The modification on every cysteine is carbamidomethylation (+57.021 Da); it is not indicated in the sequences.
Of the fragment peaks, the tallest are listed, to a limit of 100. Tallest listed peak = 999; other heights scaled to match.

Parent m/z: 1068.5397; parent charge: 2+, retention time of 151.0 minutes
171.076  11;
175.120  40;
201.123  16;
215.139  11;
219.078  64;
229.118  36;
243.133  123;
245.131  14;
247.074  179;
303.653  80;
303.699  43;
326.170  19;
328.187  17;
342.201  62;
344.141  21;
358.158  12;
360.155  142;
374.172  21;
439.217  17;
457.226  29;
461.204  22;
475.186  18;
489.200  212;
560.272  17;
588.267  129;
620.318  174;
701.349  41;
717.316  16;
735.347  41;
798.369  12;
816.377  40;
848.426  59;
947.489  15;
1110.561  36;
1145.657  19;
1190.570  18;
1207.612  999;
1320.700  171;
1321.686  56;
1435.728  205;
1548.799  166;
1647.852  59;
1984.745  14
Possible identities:
1. DMLEVLDIPYVIDTNMVR, probability 99%
Modifications: none; Precursor mass error: +0.3 ppm; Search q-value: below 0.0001; Source protein: Histidine--tRNA ligase (hisS, Q8CWW2); Location: 242-259; Protein's organism: Streptococcus mutans; Stretches of unproven order: D1-M2, T14-V17
Fragment ions: 175.12 is y1, 620.32 is y5, 735.35 is y6, 848.43 is y7, 947.49 is y8, 1110.56 is y9, 1207.61 is y10, 1320.70 is y11, 1435.73 is y12, 1548.80 is y13, 1647.85 is y14, 247.07 is b2, 360.16 is b3, 489.20 is b4, 588.27 is b5, 701.35 is b6, 816.38 is b7, 1190.57 is y10-NH3, 798.37 is b7-H2O, 219.08 is a2, 461.20 is a4, 560.27 is a5, 201.12 is EV-CO internal, 215.14 is LE-CO internal, 229.12 is EV internal, 243.13 is LE internal, 245.13 is ML internal, 326.17 is DIP internal, 328.19 is VLD internal, 342.20 is LEV internal, 374.17 is MLE internal, 457.23 is EVLD internal

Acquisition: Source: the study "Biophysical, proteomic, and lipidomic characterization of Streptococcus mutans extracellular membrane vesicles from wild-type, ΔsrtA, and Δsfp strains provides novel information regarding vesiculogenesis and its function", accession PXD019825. The sample under study is from Streptococcus mutans serotype C. Recorded for this sample: material: cytoplasmic membrane; medium: Terleckyj defined medium; genotype: wild type. For digestion, trypsin was used. For these measurements the instrument was Q Exactive HF.